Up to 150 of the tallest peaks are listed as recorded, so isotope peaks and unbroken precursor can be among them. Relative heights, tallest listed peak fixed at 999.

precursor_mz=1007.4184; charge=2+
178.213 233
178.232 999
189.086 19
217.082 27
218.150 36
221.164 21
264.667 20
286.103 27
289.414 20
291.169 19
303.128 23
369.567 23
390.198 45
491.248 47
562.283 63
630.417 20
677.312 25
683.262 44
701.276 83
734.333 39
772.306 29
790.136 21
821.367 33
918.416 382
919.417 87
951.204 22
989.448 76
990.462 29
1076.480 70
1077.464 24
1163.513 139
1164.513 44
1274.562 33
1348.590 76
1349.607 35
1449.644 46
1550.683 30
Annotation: {"218.15": "y2", "390.20": "y4", "491.25": "y5", "562.28": "y6", "677.31": "y7", "734.33": "y8", "821.37": "y9", "918.42": "y10", "989.45": "y11", "1076.48": "y12", "1163.51": "y13", "1348.59": "y15", "1449.64": "y16", "1550.68": "y17", "217.08": "b2", "1274.56": "y14-NH3", "286.10": "b3-H2O", "189.09": "a2", "303.13": "internal-QSS", "919.42": "y10 13C", "1164.51": "y13 13C"}
Leading candidate: DTSC(cam)TTGQSSAPSGDATGDAK
How sure: 0.99
Close rivals: none found
Monoisotopic mass: 2012.8229 Da
Mass error: -0.3 ppm
Matched intensity: 45%
Bonds covered: 15 of 20
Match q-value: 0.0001
Measured neutral mass: 2012.822 Da

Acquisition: The biological material was derived from Arabidopsis thaliana. Experimental condition: strain: Col-0; method: IP-MS, 140 min gradient, Orbitrap. The digestion used trypsin. Fragmentation was done with HCD.